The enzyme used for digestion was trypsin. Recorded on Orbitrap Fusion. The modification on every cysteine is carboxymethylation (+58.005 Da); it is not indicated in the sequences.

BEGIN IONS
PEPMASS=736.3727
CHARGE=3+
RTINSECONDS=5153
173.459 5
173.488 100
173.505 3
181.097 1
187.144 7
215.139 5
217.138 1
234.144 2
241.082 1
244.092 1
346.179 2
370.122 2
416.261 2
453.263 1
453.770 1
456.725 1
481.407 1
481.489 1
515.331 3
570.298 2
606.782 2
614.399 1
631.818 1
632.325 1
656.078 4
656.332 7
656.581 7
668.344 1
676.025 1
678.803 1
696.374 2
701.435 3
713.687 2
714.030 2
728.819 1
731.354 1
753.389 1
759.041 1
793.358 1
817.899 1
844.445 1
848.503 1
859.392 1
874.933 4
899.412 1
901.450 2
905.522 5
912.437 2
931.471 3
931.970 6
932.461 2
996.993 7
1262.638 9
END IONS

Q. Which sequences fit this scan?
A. TLMLNEDKPSDDFSVVLQR [very high]

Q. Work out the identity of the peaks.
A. 187.14 (a2); 215.14 (b2); 346.18 (b3); 416.26 (y3); 515.33 (y4); 614.40 (y5); 631.82 (y11^2); 632.33 (y11^2+i); 701.44 (y6); 753.39 (y13^2); 817.90 (y14^2); 848.50 (y7); 874.93 (y15^2); 931.47 (y16^2); 931.97 (y16^2+i); 996.99 (y17^2); 1262.64 (y11)

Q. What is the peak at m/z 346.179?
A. The ion at m/z 346.179 is b3, corresponding to the first 3 residues (TLM), charge 1+.